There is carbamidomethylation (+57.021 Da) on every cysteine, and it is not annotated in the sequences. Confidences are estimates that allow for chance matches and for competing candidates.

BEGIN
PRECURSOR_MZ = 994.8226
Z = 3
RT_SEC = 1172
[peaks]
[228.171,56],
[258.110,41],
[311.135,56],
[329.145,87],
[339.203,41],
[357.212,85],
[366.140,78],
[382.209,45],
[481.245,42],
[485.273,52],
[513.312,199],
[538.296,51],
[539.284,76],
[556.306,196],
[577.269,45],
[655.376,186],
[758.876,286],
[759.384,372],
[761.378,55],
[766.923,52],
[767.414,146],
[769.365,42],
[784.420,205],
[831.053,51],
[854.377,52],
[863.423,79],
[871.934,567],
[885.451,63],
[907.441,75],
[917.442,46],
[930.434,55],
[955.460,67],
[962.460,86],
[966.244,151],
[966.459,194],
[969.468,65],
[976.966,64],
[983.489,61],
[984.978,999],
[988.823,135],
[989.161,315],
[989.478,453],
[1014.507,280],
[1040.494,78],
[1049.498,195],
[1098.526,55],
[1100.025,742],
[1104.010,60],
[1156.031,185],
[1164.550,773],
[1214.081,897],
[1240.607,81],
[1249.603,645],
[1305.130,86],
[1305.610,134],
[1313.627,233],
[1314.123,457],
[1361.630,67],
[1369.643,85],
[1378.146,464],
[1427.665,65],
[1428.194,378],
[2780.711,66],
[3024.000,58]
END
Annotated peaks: 761.38 = y6; 758.88 = y12 2+; 871.93 = y14 2+; 984.98 = y16 2+; 1049.50 = y17 2+; 1100.03 = y18 2+; 1164.55 = y19 2+; 1214.08 = y20 2+; 1249.60 = y21 2+; 1313.63 = y22 2+; 1378.15 = y23 2+; 1427.67 = y24 2+; 228.17 = b2; 357.21 = b3; 485.27 = b4; 556.31 = b5; 655.38 = b6; 784.42 = b7; 1014.51 = b9; 1240.61 = b11; 863.42 = y14-NH3 2+; 1040.49 = y17-H2O 2+; 1156.03 = y19-NH3 2+; 1305.13 = y22-NH3 2+; 1369.64 = y23-NH3 2+; 339.20 = b3-H2O; 538.30 = b5-H2O; 539.28 = b5-NH3; 988.82 = prec-H2O 3+; 258.11 = int(EQ); 311.14 = int(EQA-H2O); 329.15 = int(EQA); 759.38 = y12 2+ iso1; 989.16 = prec-H2O 3+ iso1; 1314.12 = y22 2+ iso1
Best candidate: KVEQAVETEPEPELRQQTEWQSGQR (confidence 99%)
Modifications: none; Elemental formula: C126H200N38O46; Calculated monoisotopic mass: 2981.4479 Da; Explained intensity: 76%; Protein match: Apolipoprotein E (APOE, P02649); Location: 19-43; Observed mass: 2981.446 Da; Residues whose order the peaks leave open: P10-E11, P12-E13, L14-E19, W20-R25

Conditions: The sample material stems from Homo sapiens. Sample details: material: extracellular vesicles from monocyte-derived macrophages. The peptide ions were fragmented by HCD.